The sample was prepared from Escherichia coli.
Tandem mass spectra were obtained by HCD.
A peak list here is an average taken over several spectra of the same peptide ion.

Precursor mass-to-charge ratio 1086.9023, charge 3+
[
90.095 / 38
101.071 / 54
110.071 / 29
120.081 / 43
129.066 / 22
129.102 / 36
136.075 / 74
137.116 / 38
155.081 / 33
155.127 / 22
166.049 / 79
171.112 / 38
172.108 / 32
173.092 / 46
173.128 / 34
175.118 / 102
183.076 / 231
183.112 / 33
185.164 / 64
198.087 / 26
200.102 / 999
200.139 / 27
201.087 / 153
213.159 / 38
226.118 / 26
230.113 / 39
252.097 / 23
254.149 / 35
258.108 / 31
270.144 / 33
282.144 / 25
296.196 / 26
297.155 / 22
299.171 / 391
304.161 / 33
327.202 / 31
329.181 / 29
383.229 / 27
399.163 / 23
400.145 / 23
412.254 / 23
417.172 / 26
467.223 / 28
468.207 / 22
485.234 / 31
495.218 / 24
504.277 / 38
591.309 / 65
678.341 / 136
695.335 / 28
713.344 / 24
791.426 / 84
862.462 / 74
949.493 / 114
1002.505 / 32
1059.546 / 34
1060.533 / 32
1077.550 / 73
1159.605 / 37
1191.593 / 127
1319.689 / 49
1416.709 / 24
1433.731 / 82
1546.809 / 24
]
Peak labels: y1 +R = 175.12, y2 +E = 304.16, y4 +SI = 504.28, y5 +S = 591.31, y6 +S = 678.34, y7 +L = 791.43, y8 +A = 862.46, y9 +S = 949.49, y10 +Q = 1077.55, y11 +N = 1191.59, y12 +K = 1319.69, y13 +N = 1433.73, y14 +I = 1546.81, y18++ = 1002.51, b2 +AQ = 200.10, b3 +V = 299.17, b4 +I = 412.25, y10-H2O = 1059.55, y10-NH3 = 1060.53, y13-NH3 = 1416.71, b2-NH3 = 183.08, b3-NH3 = 282.14, a2 = 172.11, int(VI-CO) = 185.16, int(VI) = 213.16, int(TQ) = 230.11, int(VIN) = 327.20, int(INT) = 329.18, Imm-Q = 101.07
Plausible peptides:
1) AQVINTN[+0.9840]SLSLITQNNINKNQSALSSSIER, probability 0.25
2) AQVINTNSLSLITQN[+0.9840]NINKNQSALSSSIER, probability 0.25
3) AQVIN[+0.9840]TNSLSLITQNNINKNQSALSSSIER, probability 0.25
4) AQVINTNSLSLITQNN[+0.9840]INKNQSALSSSIER, probability 0.20
Source protein: Flagellin (fliC, P04949); Position in protein: 2-31; Taxon: Escherichia coli